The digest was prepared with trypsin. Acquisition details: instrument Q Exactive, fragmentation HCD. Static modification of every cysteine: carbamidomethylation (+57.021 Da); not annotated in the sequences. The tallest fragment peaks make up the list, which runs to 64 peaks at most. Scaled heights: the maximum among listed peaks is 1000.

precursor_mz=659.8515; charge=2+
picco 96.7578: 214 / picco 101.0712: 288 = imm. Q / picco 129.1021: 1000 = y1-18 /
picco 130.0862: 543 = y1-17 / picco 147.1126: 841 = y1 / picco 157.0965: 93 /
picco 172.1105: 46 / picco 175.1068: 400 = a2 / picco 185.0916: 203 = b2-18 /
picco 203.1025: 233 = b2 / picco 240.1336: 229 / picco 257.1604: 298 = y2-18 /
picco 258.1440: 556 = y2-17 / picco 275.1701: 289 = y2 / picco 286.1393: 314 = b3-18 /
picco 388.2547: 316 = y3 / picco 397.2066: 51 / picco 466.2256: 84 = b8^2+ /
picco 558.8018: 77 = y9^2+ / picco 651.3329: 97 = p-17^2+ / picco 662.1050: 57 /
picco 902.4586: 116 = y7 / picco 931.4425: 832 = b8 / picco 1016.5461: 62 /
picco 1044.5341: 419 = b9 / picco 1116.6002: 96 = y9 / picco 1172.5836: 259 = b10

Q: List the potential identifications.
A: TTTINREDIQK
Match confidence: secure, 99%

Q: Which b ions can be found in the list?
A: b2, b8, b9 and b10.